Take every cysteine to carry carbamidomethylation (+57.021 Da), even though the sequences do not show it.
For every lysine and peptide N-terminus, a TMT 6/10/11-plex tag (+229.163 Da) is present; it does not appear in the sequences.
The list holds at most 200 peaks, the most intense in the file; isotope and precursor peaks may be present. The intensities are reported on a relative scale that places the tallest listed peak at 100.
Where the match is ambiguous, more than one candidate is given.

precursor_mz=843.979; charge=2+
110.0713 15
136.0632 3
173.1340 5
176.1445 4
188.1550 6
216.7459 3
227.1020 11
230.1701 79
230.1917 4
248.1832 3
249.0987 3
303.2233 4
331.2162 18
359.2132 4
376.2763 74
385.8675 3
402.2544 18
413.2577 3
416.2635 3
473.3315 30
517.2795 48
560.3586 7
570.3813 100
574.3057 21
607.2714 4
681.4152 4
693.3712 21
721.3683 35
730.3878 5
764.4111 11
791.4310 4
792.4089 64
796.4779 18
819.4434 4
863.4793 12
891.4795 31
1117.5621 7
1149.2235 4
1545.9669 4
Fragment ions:
376.2763,y1 +K
473.3315,y2 +P
570.3813,y3 +P
796.4779,y5 +PE
331.2162,b1 +T
402.2544,b2 +A
517.2795,b3 +D
574.3057,b4 +G
721.3683,b5 +F
792.4089,b6 +A
891.4795,b7 +V
1117.5621,b9 +PE
681.4152,y4-H2O
303.2233,a1
764.4111,a6
863.4793,a7
227.1020,int PE
230.1701,whole tag
Sequences that fit:
1. TADGFAVPEPPK - 0.99
PTMs: only the fixed ones; Intensity explained: 84%; Bond coverage: 10 of 11; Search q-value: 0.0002; Source protein: ATP-dependent RNA helicase DDX42 (DDX42, Q86XP3); Position in protein: 919-930; Measured neutral mass: 1685.943 Da; Stretches of unproven order: P8-E9

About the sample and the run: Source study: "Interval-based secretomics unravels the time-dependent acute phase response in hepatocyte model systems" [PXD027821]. The sample is from Homo sapiens. Recorded for this sample: material: secretome (cell culture supernatant). The digest was prepared with trypsin. Measurements were performed with Q Exactive as the instrument.